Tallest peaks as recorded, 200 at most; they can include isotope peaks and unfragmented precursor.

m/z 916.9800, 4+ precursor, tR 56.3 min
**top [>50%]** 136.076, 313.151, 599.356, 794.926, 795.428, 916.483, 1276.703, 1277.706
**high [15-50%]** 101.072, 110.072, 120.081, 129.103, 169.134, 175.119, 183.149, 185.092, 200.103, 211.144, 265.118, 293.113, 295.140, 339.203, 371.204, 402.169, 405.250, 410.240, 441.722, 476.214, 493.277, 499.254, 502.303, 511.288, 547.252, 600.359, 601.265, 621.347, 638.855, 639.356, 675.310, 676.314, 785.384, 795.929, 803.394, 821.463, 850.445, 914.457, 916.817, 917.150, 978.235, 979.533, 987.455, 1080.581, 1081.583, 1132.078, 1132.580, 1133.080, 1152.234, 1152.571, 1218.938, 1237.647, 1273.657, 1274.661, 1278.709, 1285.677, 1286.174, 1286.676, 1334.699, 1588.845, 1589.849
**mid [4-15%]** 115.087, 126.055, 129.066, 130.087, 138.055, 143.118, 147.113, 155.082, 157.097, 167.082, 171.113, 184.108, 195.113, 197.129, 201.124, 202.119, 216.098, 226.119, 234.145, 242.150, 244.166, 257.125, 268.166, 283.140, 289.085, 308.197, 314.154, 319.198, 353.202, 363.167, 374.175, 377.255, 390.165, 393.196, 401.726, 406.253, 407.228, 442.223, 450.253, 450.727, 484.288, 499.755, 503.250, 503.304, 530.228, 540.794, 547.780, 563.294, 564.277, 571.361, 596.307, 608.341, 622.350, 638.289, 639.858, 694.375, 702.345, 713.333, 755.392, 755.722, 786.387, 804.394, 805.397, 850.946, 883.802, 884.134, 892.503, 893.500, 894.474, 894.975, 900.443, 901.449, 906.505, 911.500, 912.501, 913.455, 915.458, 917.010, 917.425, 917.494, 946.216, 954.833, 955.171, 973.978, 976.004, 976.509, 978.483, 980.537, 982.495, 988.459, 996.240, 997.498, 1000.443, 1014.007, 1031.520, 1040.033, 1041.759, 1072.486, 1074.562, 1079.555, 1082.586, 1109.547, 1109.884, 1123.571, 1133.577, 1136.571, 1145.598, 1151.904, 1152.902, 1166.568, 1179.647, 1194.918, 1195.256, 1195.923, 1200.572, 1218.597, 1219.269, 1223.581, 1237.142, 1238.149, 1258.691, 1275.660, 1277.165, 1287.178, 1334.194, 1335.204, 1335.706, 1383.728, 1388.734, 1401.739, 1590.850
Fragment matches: 147.11 [y1]; 234.15 [y2]; 371.20 [y3]; 484.29 [y4]; 621.35 [y5]; 821.46 [y7]; 892.50 [y8]; 979.53 [y9]; 1080.58 [y10]; 540.79 [y10^2+]; 1179.65 [y11]; 1276.70 [y12]; 638.86 [y12^2+]; 1588.85 [y15]; 794.93 [y15^2+]; 894.47 [y17^2+]; 976.00 [y18^2+]; 1040.03 [y19^2+]; 1132.08 [y21^2+]; 1237.14 [y23^2+]; 1285.68 [y24^2+]; 1334.19 [y25^2+]; 293.11 [b2]; 390.17 [b3]; 503.25 [b4]; 702.35 [b6]; 803.39 [b7]; 900.44 [b8]; 997.50 [b9]; 1401.74 [b13]; 129.10 [y1-18]; 130.09 [y1-17]; 1258.69 [y12-18]; 694.38 [y13-17^2+]; 850.45 [y16-17^2+]; 1031.52 [y19-17^2+]; 1123.57 [y21-17^2+]; 1277.17 [y24-17^2+]; 785.38 [b7-18]; 1383.73 [b13-18]; 265.12 [a2]; 295.14 [int(PSQ-18)]; 308.20 [int(PPL)]; 313.15 [int(PSQ)]; 339.20 [int(PIQ)]; 363.17 [int(QYA)]; 405.25 [int(PPPL)]; 410.24 [int(PIQA)]; 476.21 [int(PSQY)]; 502.30 [int(PPPPL)]; 511.29 [int(PIQAT)]; 547.25 [int(PSQYA)]; 599.36 [int(PPPPPL)]; 608.34 [int(PIQATP)]; 675.31 [int(PSQYAQ)]; 101.07 [immonium Q]; 110.07 [immonium H]; 136.08 [immonium Y]; 314.15 [int(PSQ) iso1]; 406.25 [int(PPPL) iso1]; 503.30 [int(PPPPL) iso1]; 600.36 [int(PPPPPL) iso1]; 622.35 [y5 iso1]; 639.36 [y12^2+ iso1]; 639.86 [y12^2+ iso2]; 676.31 [int(PSQYAQ) iso1]; 786.39 [b7-18 iso1]; 795.43 [y15^2+ iso1]; 795.93 [y15^2+ iso2]; 804.39 [b7 iso1]; 805.40 [b7 iso2]; 850.95 [y16-17^2+ iso1]; 893.50 [y8 iso1]; 894.98 [y17^2+ iso1]; 901.45 [b8 iso1]; 976.51 [y18^2+ iso1]; 980.54 [y9 iso1]; 1081.58 [y10 iso1]; 1082.59 [y10 iso2]; 1132.58 [y21^2+ iso1]; 1133.08 [y21^2+ iso2]; 1133.58 [y21^2+ iso3]; 1237.65 [y23^2+ iso1]; 1238.15 [y23^2+ iso2]; 1277.71 [y12 iso1]; 1278.71 [y12 iso2]; 1286.17 [y24^2+ iso1]; 1286.68 [y24^2+ iso2]; 1287.18 [y24^2+ iso3]; 1334.70 [y25^2+ iso1]; 1335.20 [y25^2+ iso2]; 1335.71 [y25^2+ iso3]; 1589.85 [y15 iso1]; 1590.85 [y15 iso2]
Suggested sequence: YEPIQATPPPPPLPSQYAQPSQPVTSASLHIHSK via the M+1 peak [probable, 90%]
Modified residues: none; Molecular formula: C167H255N43O50; Theoretical neutral mass: 3662.8733 Da; Matched intensity: 62%; Precursor neutral mass: 3663.891 Da (M+1 peak); Residues the ladder does not order: Y1-E2, Q5-A6, P12-L13, P14-S15, A18-Q19, P20-Q22, S28-L29

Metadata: In terms of species, the sample is from Homo sapiens. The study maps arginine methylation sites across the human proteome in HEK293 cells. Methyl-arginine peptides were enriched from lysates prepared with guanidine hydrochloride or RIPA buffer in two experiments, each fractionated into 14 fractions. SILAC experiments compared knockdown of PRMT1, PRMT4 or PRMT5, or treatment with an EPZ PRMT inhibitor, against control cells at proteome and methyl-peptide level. Sample conditions: strain: HEK293; material: cells; fraction: 04. The digesting enzyme was trypsin. Peptide fragmentation: HCD.